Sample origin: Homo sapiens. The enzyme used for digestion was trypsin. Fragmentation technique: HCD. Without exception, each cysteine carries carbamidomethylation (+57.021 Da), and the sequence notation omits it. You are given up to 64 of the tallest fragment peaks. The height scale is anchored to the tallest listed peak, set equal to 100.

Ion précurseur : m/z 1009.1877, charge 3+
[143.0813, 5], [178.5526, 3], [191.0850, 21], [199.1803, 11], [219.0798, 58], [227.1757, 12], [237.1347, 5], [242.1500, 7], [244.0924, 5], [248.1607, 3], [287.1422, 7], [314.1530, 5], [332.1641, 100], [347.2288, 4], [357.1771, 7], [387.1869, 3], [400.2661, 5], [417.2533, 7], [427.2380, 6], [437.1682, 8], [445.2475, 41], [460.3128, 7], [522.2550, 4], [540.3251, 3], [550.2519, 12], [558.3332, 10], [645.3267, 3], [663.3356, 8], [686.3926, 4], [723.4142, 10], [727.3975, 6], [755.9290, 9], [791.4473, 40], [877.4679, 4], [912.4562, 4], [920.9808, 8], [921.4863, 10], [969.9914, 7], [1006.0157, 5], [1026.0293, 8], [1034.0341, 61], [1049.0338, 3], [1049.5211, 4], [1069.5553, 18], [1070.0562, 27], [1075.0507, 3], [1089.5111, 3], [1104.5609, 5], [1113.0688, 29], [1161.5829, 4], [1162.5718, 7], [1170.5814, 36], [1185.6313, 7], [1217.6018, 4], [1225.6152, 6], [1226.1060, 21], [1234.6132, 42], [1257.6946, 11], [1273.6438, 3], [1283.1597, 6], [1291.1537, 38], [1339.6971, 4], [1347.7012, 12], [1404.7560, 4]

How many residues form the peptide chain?
29 residues in total.

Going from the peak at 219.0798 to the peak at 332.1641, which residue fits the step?
Observed 113.0843, residue mass 113.0841, matched to leucine or isoleucine (L/I).

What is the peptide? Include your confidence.
SMIILQDSAPESGDAPRPPPAATPPERPK
Match confidence: 99%

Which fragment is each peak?
143.0813: internal AA, 191.0850: a2, 199.1803: internal II-CO, 219.0798: b2, 227.1757: internal II, 242.1500: internal LQ, 244.0924: internal QD, 314.1530: b3-H2O, 332.1641: b3, 357.1771: internal LQD, 400.2661: y3, 417.2533: a4, 427.2380: b4-H2O, 445.2475: b4, 540.3251: b5-H2O, 558.3332: b5, 686.3926: b6, 723.4142: y6, 755.9290: y14^2, 791.4473: y15^2, 877.4679: y17^2, 920.9808: y18^2, 921.4863: y18^2 iso1, 1034.0341: y20^2, 1069.5553: y21^2, 1070.0562: y21^2 iso1, 1104.5609: y22-NH3^2, 1113.0688: y22^2, 1161.5829: y23-H2O^2, 1170.5814: y23^2, 1225.6152: y24-H2O^2, 1226.1060: y24-NH3^2, 1234.6132: y24^2, 1257.6946: y12, 1291.1537: y25^2, 1347.7012: y26^2

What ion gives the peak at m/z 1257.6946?
The ion observed at m/z 1257.6946 is y12. It represents the last 12 residues (PPPAATPPERPK), charge 1+.